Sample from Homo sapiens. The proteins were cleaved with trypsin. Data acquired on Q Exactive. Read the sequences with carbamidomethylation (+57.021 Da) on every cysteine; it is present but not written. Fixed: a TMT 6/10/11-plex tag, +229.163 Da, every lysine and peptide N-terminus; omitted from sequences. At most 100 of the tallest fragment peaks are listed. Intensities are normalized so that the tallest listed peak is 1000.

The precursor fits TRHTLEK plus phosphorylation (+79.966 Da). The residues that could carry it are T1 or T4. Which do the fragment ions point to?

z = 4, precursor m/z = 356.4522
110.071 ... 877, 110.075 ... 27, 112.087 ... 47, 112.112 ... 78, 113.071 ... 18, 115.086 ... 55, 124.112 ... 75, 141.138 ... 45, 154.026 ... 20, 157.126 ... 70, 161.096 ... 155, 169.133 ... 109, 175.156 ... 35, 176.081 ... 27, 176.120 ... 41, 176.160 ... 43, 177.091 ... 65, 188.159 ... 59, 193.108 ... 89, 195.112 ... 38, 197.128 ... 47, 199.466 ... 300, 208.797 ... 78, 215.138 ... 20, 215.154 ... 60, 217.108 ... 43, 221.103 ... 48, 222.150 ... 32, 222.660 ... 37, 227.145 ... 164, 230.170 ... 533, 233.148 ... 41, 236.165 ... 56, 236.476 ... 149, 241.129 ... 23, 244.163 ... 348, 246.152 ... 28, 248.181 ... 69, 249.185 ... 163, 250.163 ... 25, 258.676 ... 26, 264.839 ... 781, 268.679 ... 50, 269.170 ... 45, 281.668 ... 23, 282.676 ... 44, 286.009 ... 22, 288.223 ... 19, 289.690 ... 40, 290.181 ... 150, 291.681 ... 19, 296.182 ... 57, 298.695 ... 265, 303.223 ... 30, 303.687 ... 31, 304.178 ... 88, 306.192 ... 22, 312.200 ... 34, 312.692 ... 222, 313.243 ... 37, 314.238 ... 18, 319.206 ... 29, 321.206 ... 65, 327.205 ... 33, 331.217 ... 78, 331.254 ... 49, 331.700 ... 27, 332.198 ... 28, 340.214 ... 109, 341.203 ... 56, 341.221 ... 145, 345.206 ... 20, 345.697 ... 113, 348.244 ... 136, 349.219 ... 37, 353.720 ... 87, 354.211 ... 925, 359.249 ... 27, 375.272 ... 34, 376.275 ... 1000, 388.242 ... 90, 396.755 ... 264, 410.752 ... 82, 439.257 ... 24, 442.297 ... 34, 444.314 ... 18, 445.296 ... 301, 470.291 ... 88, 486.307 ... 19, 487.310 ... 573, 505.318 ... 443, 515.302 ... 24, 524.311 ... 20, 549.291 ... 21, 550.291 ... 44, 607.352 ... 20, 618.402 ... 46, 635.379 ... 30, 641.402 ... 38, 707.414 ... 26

Localized to T4: TRHT(ph)LEK. b3+++ at 208.797, b2++ at 244.163 and b3++ at 312.692: consistent with T4, not with T1.

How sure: 99%
Matched peaks:
imm(H) 110.071
imm(R-NH3) 112.087
b3+++ 208.797
intact tag 230.170
b2++ 244.163
a1 303.223
b3-H2O++ 303.687
b3-NH3++ 304.178
b3++ 312.692
b1 331.217
b4-H3PO4++ 354.211
y1-NH3 359.249
y1 376.275
b5-H3PO4++ 410.752
b2-NH3 470.291
y2-H2O 487.310
y2 505.318
b3-NH3 607.352
y3 618.402
b4-H3PO4 707.414